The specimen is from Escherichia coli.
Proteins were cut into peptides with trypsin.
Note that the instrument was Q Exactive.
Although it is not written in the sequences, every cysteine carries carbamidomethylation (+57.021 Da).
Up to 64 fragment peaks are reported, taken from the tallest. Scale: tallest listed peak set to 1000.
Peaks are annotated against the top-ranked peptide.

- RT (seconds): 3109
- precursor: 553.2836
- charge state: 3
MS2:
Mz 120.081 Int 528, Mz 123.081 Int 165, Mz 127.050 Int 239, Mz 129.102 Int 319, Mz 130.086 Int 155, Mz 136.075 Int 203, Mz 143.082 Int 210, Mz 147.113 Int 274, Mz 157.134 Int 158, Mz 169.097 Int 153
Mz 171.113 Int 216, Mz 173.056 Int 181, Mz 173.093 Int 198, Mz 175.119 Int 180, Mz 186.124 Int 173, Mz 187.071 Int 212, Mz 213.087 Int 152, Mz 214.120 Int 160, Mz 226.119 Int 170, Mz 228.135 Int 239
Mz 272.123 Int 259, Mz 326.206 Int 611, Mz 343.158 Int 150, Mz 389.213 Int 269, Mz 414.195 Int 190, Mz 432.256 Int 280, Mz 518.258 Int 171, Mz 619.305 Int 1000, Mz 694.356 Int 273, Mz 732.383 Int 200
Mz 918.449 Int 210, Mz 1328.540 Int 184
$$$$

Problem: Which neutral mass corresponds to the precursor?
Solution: The calculation (m/z − 1.00728) × 3 returns 1656.829 Da.

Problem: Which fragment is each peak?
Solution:
* 147.113 = y1+ +K
* 389.213 = y3+ +NQ
* 518.258 = y4+ +E
* 619.305 = y5+ +T
* 732.383 = y6+ +L
* 918.449 = y8+ +DA
* 173.056 = b2+ +GD
* 272.123 = b3+ +V
* 343.158 = b4+ +A
* 414.195 = b5+ +A
* 129.102 = y1-H2O+
* 130.086 = y1-NH3+

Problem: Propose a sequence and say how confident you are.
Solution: GDVAALNVDALTENQK, 0.99